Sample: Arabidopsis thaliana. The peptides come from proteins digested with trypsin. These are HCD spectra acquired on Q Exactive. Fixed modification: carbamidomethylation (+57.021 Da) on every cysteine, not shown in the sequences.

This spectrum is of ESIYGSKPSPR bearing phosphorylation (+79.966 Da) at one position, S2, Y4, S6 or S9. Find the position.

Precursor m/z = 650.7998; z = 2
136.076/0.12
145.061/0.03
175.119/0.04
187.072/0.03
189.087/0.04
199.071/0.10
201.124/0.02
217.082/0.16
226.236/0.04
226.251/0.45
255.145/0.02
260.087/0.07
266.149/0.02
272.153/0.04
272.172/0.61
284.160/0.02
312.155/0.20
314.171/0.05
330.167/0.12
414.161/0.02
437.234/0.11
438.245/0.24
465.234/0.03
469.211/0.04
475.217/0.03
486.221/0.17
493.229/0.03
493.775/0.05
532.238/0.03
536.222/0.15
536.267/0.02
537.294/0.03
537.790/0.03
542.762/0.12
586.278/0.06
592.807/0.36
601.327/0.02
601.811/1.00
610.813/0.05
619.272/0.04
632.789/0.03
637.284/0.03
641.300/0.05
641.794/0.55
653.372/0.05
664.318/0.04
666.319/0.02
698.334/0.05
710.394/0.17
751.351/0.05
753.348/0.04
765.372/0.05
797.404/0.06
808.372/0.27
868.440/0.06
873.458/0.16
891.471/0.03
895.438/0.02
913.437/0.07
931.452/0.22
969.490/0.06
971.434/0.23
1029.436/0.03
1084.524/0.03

y4 at 536.222, y5 at 664.318 and b7 at 765.372 can be matched with the modification on S9, but not with it on S6. With the modification on S9 there is a fit to y4 at 536.222, y6 at 751.351 and y7 at 808.372; with it on Y4 there is not. Evidence: y8 2+ at 486.221, y7 at 808.372 and y8 at 971.434. Fits S9. Does not fit S2. The modification is located at S9, i.e. ESIYGSKPS(ph)PR.

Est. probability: 99%
Assigned peaks: 601.81 is p-H3PO4 2+, 272.17 is y2, 641.79 is p-H2O 2+, 808.37 is y7, 438.25 is y4-H3PO4, 971.43 is y8, 931.45 is b9-H3PO4, 312.16 is b3-H2O, 710.39 is y7-H3PO4, 486.22 is y8 2+, 217.08 is b2, 873.46 is y8-H3PO4, 536.22 is y4, 542.76 is y9 2+, 330.17 is b3, 136.08 is immonium Y, 437.23 is y8-H3PO4 2+, 199.07 is b2-H2O, 586.28 is y10 2+, 653.37 is y6-H3PO4, 493.78 is y9-H3PO4 2+, 751.35 is y6, 765.37 is b7, 619.27 is b6-H2O, 189.09 is a2, 175.12 is y1, 664.32 is y5, 532.24 is b5-H2O, 637.28 is b6, 1029.44 is b9, 145.06 is internal-GS, 475.22 is b4-H2O, 1084.52 is y9, 465.23 is a4, 493.23 is b4, 537.29 is y10-H3PO4 2+, 255.15 is y2-NH3, 201.12 is internal-SI